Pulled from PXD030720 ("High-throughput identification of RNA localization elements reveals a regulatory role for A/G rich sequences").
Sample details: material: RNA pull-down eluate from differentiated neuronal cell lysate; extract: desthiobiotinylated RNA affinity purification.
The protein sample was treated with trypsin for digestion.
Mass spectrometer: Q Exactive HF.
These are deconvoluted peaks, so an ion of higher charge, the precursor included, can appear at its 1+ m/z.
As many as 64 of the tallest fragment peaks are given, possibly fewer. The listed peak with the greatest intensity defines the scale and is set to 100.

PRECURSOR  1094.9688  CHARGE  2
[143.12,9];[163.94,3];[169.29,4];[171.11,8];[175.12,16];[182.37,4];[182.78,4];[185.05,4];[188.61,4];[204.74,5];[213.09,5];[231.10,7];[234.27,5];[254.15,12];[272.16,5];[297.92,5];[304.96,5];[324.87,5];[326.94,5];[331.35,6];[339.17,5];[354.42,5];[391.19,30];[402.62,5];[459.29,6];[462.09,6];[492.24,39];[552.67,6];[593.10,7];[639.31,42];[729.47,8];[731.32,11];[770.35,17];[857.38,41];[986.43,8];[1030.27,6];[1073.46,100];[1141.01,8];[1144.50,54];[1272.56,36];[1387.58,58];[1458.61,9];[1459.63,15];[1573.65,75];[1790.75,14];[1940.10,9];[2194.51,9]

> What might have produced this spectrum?
GLTESQDADQASESMFTSER (prob. 99%)

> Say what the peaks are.
- 143.12: a_2
- 171.11: b_2
- 175.12: y_1
- 213.09: internal TE-H2O
- 231.10: internal TE
- 254.15: b_3-H2O
- 272.16: b_3
- 391.19: y_3
- 492.24: y_4
- 639.31: y_5
- 731.32: b_7
- 770.35: y_6
- 857.38: y_7
- 986.43: y_8
- 1073.46: y_9
- 1144.50: y_10
- 1272.56: y_11
- 1387.58: y_12
- 1458.61: y_13
- 1573.65: y_14

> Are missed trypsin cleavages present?
No.

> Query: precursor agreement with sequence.
The m/z should be 1094.9686 in theory, so the error is +0.2 ppm.

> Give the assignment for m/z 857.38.
m/z 857.38: y_7, the last 7 residues (SMFTSER), charge 1+.

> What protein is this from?
18S rRNA (guanine-N(7))-methyltransferase (Bud23, Q9CY21), residues 215 to 234.